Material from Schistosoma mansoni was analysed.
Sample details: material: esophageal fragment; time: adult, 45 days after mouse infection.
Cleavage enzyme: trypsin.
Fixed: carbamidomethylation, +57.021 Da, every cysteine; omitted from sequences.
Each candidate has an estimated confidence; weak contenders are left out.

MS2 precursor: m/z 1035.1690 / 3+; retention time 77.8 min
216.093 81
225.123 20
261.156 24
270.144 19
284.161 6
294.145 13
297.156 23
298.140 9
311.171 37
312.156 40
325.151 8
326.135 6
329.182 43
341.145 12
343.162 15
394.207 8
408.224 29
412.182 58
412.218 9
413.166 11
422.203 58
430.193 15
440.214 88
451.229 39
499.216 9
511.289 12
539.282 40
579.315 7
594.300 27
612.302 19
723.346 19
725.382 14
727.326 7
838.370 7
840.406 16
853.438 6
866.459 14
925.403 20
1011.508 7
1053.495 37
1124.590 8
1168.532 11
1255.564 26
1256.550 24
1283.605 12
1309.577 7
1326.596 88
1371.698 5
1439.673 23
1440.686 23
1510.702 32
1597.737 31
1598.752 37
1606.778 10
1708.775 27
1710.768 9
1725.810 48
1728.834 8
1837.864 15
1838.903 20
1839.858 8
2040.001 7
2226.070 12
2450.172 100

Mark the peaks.
261.156: y2 +NK
408.224: y3 +F
594.300: y4 +W
723.346: y5 +E
838.370: y6 +D
925.403: y7 +S
1053.495: y8 +K
1168.532: y9 +D
1255.564: y10 +S
1326.596: y11 +A
1439.673: y12 +I
1510.702: y13 +A
1597.737: y14 +S
1725.810: y15 +Q
1838.903: y16 +L
2450.172: y22
225.123: b2 +[Gln->pyro-Glu]-QL
312.156: b3 +S
440.214: b4 +Q
539.282: b5 +V
1309.577: y11-NH3
1708.775: y15-NH3
1011.508: y18-NH3^2+
294.145: b3-H2O
422.203: b4-H2O
284.161: a3
412.218: a4
511.289: a5
297.156: PQA internal
311.171: LSQ-H2O internal
329.182: LSQ internal
341.145: DPQ internal
343.162: QVD internal
412.182: DPQA internal
430.193: SQVD internal
499.216: PQADS internal
612.302: PQADSL internal
1440.686: y12 iso1
1598.752: y14 iso1

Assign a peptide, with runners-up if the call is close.
[Gln->pyro-Glu]-QLSQVDPQADSLLQSAIASDKSDEWFNK (prob. 0.99)

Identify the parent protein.
Glyoxalase domain-containing protein 4 (A0A3Q0KBH1), residues 260 to 287.